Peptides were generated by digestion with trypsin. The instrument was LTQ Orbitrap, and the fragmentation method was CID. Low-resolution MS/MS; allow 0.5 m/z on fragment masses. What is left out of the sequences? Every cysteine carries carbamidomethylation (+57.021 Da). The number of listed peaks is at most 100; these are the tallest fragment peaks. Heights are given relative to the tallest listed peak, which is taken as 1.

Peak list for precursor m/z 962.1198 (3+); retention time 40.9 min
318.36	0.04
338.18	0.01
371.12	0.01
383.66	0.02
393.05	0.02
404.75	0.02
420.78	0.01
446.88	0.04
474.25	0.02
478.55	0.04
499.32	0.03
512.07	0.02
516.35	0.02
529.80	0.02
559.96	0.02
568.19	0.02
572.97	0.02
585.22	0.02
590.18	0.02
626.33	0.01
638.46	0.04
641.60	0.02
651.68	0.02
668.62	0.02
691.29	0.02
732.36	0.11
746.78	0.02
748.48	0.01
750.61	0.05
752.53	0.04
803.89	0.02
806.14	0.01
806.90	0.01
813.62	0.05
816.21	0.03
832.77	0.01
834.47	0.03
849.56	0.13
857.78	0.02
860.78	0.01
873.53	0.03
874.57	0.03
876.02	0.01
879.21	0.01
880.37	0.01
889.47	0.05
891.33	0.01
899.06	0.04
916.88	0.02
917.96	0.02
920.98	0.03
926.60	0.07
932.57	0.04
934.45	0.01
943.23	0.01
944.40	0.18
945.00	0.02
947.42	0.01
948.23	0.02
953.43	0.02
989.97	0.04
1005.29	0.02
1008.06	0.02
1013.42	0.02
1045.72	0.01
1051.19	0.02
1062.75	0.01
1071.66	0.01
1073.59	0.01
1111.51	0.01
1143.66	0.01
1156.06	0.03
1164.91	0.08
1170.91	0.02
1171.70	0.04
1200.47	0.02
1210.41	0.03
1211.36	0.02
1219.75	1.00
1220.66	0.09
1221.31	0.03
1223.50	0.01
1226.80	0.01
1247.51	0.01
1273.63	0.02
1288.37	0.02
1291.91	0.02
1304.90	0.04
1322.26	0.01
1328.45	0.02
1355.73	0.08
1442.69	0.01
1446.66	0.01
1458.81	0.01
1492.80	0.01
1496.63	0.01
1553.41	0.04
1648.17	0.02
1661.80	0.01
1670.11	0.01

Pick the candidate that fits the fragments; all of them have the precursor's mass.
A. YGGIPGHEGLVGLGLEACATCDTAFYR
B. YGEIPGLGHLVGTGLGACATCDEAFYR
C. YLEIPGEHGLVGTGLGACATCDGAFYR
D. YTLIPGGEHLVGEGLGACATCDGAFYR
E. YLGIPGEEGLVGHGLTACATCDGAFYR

YLGIPGEEGLVGHGLTACATCDGAFYR, candidate E. Counting the matched b and y ions gives 13 for A, 8 for B, 11 for C, 10 for D and 19 for E.

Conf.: almost certain, 99%
Interpreted peaks:
1219.75,y23++
746.78,b15++
1164.91,b23++
1200.47,b24++
1355.73,b26++
1273.63,y11-H2O+
989.97,b20-H2O++
1156.06,b23-H2O++